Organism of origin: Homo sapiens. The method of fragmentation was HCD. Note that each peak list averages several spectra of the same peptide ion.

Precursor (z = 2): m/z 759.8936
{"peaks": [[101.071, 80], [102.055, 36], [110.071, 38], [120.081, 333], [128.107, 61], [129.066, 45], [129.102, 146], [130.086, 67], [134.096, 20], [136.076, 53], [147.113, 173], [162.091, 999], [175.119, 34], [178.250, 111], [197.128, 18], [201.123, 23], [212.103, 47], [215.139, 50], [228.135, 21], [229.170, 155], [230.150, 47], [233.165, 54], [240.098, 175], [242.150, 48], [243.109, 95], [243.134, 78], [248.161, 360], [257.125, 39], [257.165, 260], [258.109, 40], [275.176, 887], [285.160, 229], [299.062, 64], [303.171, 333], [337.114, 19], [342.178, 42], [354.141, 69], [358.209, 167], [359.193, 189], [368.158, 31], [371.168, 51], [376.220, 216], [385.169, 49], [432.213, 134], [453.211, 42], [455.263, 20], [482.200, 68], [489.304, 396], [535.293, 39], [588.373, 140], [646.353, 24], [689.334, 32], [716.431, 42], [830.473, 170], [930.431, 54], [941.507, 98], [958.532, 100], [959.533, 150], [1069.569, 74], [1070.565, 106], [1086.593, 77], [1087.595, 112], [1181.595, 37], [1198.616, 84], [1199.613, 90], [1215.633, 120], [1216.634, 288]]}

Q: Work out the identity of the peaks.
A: 147.113 [y1 +K], 248.161 [y2 +T], 303.171 [b2 +(+42.01)-FL], 432.213 [b3 +E], 930.431 [b7], 129.102 [y1-H2O], 130.086 [y1-NH3], 230.150 [y2-H2O], 359.193 [y3-H2O], 941.507 [y8-H2O], 1069.569 [y9-H2O], 1198.616 [y10-H2O], 285.160 [b2-H2O], 162.091 [a1], 275.176 [a2], 215.139 [internal LE-CO], 228.135 [internal QV], 240.098 [internal EQ-H2O], 243.109 [internal QN], 243.134 [internal LE], 257.125 [internal QQ], 258.109 [internal EQ], 342.178 [internal NQV], 371.168 [internal QQN], 455.263 [internal NQVL], 101.071 [imm Q], 102.055 [imm E], 120.081 [imm F], 1199.613 [y10-H2O 13C]

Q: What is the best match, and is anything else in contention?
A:
- (+42.01)-FLEQQNQVLETK (99%)

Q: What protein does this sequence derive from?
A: Keratin, type II cytoskeletal 73 (KRT73, Q86Y46), residues 152 to 163 (other genes whose proteins hold it: 3).

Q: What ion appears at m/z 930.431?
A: Assignment for m/z 930.431: b7, i.e. the first 7 residues (FLEQQNQ), charge 1+.

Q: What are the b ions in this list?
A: b2, b3 and b7.

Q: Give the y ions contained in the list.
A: y1 and y2.